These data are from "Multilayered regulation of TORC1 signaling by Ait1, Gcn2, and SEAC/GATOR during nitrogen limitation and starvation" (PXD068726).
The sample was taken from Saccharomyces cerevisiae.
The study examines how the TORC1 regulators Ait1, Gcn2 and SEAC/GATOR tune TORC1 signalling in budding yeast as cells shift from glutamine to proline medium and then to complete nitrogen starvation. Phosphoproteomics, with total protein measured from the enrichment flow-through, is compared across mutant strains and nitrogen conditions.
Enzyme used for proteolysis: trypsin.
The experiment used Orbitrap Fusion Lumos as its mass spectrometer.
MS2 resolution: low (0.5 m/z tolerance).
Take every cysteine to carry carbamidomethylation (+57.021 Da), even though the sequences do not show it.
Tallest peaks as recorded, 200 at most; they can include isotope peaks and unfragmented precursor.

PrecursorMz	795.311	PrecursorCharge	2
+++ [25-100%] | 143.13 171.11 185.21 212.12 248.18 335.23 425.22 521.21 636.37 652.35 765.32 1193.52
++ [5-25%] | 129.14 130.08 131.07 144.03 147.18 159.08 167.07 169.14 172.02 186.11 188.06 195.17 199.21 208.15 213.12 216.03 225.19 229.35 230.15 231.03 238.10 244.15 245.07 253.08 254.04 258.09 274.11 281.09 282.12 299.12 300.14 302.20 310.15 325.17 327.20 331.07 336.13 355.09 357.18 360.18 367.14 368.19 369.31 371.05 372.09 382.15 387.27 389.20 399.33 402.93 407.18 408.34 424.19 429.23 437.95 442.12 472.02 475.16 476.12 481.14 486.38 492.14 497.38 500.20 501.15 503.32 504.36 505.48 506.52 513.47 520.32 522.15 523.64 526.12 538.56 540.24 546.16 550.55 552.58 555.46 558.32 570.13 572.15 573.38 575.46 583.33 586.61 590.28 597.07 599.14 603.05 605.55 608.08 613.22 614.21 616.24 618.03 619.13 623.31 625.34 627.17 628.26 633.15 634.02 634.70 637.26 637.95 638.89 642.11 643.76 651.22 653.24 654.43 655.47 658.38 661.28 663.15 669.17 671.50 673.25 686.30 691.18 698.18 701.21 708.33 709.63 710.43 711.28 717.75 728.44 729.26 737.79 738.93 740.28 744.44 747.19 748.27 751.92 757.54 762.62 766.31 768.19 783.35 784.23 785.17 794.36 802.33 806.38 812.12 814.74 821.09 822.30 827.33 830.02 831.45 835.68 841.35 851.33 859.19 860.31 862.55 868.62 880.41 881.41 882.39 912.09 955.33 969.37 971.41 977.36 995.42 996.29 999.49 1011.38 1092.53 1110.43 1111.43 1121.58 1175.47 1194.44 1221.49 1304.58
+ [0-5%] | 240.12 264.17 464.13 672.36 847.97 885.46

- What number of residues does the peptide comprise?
  13 residues long.

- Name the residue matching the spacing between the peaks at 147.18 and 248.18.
  Peak-to-peak difference 101.00; matches threonine (T), residue mass 101.05.

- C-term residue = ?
  Lysine, symbol K.

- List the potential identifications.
  1) GLQT(ph)DDDEDWSTK 0.99

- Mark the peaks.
  147.18 y1 +K, 248.18 y2 +T, 335.23 y3 +S, 521.21 y4 +W, 636.37 y5 +D, 765.32 y6 +E, 880.41 y7 +D, 995.42 y8 +D, 1110.43 y9 +D, 171.11 b2 +GL, 299.12 b3 +Q, 129.14 y1-18, 230.15 y2-18, 503.32 y4-18, 977.36 y8-18, 1193.52 y10-98, 282.12 b3-17, 382.15 b4-98, 497.38 b5-98, 971.41 b9-98, 143.13 a2, 159.08 imm(W), 522.15 y4 isotope, 637.26 y5 isotope, 766.31 y6 isotope, 881.41 y7 isotope, 996.29 y8 isotope, 1111.43 y9 isotope, 1194.44 y10-98 isotope

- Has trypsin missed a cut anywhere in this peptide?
  There are none.

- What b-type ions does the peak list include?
  b2 and b3.

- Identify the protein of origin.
  J protein JJJ1 (JJJ1, P53863), residues 501 to 513.

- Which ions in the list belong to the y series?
  y1, y2, y3, y4, y5, y6, y7, y8 and y9.